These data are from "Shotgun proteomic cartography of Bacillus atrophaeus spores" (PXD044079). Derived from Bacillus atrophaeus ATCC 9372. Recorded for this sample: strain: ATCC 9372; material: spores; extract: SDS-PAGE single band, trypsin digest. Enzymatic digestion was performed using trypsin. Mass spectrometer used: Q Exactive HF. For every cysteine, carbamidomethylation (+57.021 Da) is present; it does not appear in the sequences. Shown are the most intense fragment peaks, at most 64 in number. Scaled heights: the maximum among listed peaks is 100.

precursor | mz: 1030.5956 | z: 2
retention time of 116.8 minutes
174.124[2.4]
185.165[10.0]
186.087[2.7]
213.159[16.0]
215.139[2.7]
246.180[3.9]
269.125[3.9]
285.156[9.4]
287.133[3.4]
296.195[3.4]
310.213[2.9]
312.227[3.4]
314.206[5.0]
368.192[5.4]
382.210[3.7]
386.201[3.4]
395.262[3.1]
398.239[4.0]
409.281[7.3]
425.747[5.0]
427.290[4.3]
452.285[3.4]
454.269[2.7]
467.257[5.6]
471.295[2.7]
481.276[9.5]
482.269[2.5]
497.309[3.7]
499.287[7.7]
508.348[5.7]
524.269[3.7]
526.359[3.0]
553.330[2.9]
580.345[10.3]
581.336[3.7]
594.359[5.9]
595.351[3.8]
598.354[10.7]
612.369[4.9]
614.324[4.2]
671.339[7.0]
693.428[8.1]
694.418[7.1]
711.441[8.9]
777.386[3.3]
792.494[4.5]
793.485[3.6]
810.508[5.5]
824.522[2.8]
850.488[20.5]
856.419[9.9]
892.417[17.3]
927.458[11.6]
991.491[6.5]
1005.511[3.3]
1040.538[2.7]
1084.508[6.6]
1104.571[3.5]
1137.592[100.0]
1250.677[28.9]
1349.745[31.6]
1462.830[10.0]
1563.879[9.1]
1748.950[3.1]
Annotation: 185.165 a2; 186.087 internal GQ; 213.159 b2; 215.139 internal TI; 246.180 y2; 269.125 internal GQT-H2O; 285.156 internal VGQ; 287.133 internal GQT; 296.195 internal TIV-H2O; 310.213 internal VIP; 312.227 b3; 314.206 internal TIV; 386.201 internal VGQT; 395.262 internal IPIA; 427.290 internal TIVI; 467.257 internal PIAGQ; 497.309 b5; 524.269 y4; 580.345 b6-H2O; 598.354 b6; 671.339 y5; 693.428 b7-H2O; 694.418 b7-NH3; 711.441 b7; 792.494 b8-H2O; 793.485 b8-NH3; 810.508 b8; 856.419 y7; 927.458 y8; 1040.538 y9; 1137.592 y10; 1250.677 y11; 1349.745 y12; 1462.830 y13; 1563.879 y14; 1748.950 y16
Peptide candidates: {"LVVGQTIVIPIAGQFYDVK": 0.99}
Mods: none; Calculated monoisotopic mass: 2059.1718 Da; Precursor error: +2.4 ppm; Protein match: Spore peptidoglycan hydrolase (BATR1942_18690, A0ABN3ZFU9); Organism: Bacillus atrophaeus; Order taken from the database: L1-V2, G4-Q5, G13-Q14, Y16-D17, V18-K19